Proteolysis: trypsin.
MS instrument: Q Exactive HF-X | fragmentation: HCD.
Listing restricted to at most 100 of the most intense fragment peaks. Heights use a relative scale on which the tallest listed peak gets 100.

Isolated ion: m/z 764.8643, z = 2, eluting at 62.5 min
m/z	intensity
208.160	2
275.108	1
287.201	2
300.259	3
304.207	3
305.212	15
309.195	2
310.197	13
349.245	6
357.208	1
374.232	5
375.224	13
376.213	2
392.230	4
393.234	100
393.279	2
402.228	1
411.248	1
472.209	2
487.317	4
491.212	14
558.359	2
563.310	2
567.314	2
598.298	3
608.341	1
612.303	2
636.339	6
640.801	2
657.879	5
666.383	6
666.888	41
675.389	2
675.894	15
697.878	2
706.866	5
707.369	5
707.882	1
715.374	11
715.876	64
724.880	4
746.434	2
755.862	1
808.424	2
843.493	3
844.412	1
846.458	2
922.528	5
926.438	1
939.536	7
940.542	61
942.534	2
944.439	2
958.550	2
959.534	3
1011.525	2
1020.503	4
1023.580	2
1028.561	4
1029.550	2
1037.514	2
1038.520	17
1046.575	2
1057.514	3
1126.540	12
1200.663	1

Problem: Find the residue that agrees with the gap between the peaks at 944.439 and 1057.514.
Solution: Observed 113.075, residue mass 113.084, matched to leucine or isoleucine (L/I).

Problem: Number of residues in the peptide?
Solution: 13 residues in total.

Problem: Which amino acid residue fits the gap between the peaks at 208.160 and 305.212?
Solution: Subtraction gives 97.052, which matches the residue mass of proline (P) (97.053).

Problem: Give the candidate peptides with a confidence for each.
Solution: R(+6)FT(ph)PPSTALS(ph)PGK(+4)
How sure: 99%
Also possible: n/a

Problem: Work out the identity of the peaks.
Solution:
208.160	y2
287.201	y3-H2O
305.212	y3
310.197	b2
374.232	y4-H3PO4
393.234	b3-H3PO4
472.209	y4
487.317	y5-H3PO4
491.212	b3
558.359	y6-H3PO4
567.314	int. PPSTAL
612.303	b11-H3PO4++
715.876	precursor-H3PO4++
746.434	y8-H3PO4
755.862	precursor-H2O++
843.493	y9-H3PO4
844.412	y8
846.458	b8-H3PO4
940.542	y10-H3PO4
944.439	b8
959.534	b9-H3PO4
1020.503	y10-H2O
1038.520	y10
1057.514	b9
1126.540	b10-H3PO4